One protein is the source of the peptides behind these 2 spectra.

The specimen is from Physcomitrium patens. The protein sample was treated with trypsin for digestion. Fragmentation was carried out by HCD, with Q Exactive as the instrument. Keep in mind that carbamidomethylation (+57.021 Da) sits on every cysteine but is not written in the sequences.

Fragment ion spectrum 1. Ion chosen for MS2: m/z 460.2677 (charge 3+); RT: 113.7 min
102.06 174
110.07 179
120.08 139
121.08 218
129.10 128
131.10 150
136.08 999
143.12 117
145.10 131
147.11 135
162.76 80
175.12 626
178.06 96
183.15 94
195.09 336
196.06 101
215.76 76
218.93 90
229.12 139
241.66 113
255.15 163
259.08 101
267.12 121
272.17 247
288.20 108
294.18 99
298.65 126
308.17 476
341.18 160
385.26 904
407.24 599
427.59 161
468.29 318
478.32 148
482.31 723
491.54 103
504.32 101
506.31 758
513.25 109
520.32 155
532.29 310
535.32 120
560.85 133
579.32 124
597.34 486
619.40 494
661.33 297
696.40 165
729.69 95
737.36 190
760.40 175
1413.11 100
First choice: GHLVVIVEM[+15.9949]PLR (prob. 0.99)
Peak annotations: y1 at 175.12; y2 at 288.20; y3 at 385.26; y4 at 532.29; y5 at 661.33; y6 at 760.40; b2 at 195.09; b3 at 308.17; b4 at 407.24; b5 at 506.31; b6 at 619.40; y4-CH4SO at 468.29; y5-CH4SO at 597.34; a5 at 478.32; internal VE at 229.12; immonium E at 102.06; immonium H at 110.07

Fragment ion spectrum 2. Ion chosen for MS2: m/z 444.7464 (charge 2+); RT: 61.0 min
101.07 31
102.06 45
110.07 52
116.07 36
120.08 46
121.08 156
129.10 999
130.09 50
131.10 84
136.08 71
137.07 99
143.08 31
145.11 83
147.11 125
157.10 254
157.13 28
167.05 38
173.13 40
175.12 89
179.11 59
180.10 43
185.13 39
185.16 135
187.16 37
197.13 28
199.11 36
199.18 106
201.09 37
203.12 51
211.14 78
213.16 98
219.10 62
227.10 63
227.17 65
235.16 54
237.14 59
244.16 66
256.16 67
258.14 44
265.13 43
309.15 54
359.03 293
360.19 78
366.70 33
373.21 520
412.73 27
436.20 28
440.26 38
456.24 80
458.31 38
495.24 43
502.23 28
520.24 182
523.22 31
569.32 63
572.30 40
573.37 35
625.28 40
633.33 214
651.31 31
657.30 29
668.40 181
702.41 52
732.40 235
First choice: GVVIM[+15.9949]PEK (prob. 0.99)
Peak annotations: y1 at 147.11; y3 at 373.21; y4 at 520.24; y5 at 633.33; y6 at 732.40; y6++ at 366.70; b2 at 157.10; b3 at 256.16; y1-NH3 at 130.09; y2-H2O at 258.14; y4-CH4SO at 456.24; y4-H2O at 502.23; y6-CH4SO at 668.40; a2 at 129.10; internal VI-CO at 185.16; internal PE-CO at 199.11; internal VI at 213.16; internal PE at 227.10; internal VIM[+15.9949] at 360.19; immonium E at 102.06

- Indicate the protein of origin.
  Alpha/beta hydrolase fold-5 domain-containing protein (LOC112282501, A0A2K1KHY0).

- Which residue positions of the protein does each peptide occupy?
  GVVIMPEK (80-87), GHLVVIVEMPLR (344-355).

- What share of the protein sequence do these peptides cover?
  20 of 604 amino acid residues (3%).